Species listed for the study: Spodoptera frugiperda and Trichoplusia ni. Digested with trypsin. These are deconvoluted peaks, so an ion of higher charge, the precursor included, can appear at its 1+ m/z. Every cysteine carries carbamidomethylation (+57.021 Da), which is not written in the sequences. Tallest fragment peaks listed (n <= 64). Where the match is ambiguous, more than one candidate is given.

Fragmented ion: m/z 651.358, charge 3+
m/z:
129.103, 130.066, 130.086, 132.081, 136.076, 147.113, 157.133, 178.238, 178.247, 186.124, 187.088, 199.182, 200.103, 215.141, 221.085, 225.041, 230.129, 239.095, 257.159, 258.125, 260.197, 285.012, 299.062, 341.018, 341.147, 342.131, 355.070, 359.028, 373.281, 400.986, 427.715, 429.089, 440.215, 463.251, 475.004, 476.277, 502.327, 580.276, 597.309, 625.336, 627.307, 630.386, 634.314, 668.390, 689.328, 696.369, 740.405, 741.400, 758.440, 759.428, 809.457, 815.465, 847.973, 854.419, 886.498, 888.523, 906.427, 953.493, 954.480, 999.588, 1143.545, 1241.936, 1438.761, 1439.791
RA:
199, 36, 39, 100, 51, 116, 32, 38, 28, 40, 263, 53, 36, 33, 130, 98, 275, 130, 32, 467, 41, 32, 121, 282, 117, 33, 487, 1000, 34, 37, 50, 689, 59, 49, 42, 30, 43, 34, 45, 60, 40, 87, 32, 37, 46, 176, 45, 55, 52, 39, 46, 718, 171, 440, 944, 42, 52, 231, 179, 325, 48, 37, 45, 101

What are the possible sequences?
AWAGKPENVLAGQQELIK, probability 99%

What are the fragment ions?
y1-H2O	129.103
y1-NH3	130.086
y1	147.113
internal GK	186.124
a2	230.129
b2	258.125
y2	260.197
internal PEN	341.147
y3	373.281
b8++	427.715
internal PENV	440.215
y4	502.327
y5	630.386
y6-NH3	741.400
y6	758.440
y7	815.465
y16++	847.973
b8	854.419
y8	886.498
b9	953.493
y9	999.588

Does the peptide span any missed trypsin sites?
No missed sites.